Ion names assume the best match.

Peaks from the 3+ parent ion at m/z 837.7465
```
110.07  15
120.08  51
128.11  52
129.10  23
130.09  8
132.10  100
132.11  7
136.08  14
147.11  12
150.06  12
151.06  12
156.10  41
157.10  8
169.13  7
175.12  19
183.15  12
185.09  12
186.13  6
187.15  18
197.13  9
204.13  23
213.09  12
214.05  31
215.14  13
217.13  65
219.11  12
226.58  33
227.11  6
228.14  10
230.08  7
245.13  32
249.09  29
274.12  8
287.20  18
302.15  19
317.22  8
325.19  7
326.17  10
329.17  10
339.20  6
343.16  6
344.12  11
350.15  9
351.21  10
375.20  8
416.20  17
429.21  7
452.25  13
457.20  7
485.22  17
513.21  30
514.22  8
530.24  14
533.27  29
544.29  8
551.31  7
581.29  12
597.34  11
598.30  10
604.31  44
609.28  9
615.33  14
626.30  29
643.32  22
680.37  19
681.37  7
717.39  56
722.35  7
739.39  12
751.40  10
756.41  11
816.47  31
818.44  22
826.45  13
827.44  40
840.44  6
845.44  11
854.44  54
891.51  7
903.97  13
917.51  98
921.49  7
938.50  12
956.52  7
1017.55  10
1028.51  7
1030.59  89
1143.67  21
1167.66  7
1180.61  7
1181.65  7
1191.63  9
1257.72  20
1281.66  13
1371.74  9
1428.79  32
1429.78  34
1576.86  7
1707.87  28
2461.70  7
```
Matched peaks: 147.11 [y1], 204.13 [y2], 351.21 [y3], 452.25 [y4], 581.29 [y5], 680.37 [y6], 1017.55 [y9], 1180.61 [y10], 1281.66 [y11], 1707.87 [y15], 854.44 [y15^2+], 903.97 [y16^2+], 249.09 [b2], 129.10 [y1-H2O], 130.09 [y1-NH3], 186.13 [y2-H2O], 739.39 [y13-H2O^2+], 845.44 [y15-H2O^2+], 185.09 [b2-CH4SO], 110.07 [imm. H], 120.08 [imm. F], 136.08 [imm. Y]
Best candidate: TM[+15.9949]NDGGIVPDLTTYSHLVETFGK - firm, 99%
Modifications: oxidation on M2 | Molecular formula: C110H171N27O38S | Calculated mass: 2510.1999 Da | Precursor error: +7.1 ppm | Explained intensity: 21% | Bond coverage: 12 of 22 | Observed mass: 2510.218 Da | Order taken from the database: T1-M2, N3-I7, P9-T12, S15-L17

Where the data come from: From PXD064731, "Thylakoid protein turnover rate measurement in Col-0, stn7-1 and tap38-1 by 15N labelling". The material is from Arabidopsis thaliana. The sample: strain: Col-0; genotype: wild type; treatment: 15N metabolic labelling. The proteins were cleaved with trypsin. Spectra were recorded on Orbitrap Exploris 240 using HCD fragmentation.